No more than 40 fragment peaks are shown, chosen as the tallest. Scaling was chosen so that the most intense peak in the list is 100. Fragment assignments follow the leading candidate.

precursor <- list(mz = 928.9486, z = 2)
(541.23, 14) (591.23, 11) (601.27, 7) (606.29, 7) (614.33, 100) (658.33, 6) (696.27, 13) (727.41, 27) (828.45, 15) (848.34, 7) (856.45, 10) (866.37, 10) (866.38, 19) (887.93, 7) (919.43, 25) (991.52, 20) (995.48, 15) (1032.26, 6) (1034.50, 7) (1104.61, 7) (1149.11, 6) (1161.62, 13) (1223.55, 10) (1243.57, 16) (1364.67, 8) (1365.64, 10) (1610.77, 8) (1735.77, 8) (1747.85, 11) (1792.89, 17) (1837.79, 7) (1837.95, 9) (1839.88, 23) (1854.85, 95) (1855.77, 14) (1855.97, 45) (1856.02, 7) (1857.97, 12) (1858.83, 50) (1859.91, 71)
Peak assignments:
591.23,b5-H2O
614.33,y5
696.27,b6
727.41,y6
828.45,y7
866.38,b8
991.52,y8
1104.61,y9
1161.62,y10
1243.57,b11
1610.77,y14
Rank 1: VM(+15.99)NTM(+15.99)SGIYTLPENVR
Estimated confidence: good
Formula: C78H129N21O27S2 | Calculated mass: 1855.8808 Da | Precursor mass error: +1.0 ppm | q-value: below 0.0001 | From protein: Uncharacterized protein (D1632_15285, A0A3M7LAC5) | Location: 127-142 | Organism: Chryseobacterium nematophagum | Order not shown by the fragments: V1-M2, N3-S6, P12-R16

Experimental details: Source species: Chryseobacterium nematophagum. The study asks how Rhs toxin complexes (RtnA, RtnB, RtnC) of Chryseobacterium nematophagum are secreted and whether secretion depends on the type IX secretion system. Culture supernatant proteins (secretomes) from wild type and a T9SS mutant were compared by label-free proteomics, three replicates each. Conditions of this sample: material: culture supernatant (secreted proteins); genotype: wild type; time: overnight culture; extract: TCA precipitation. Protease for the digest: trypsin. Which instrument? timsTOF HT.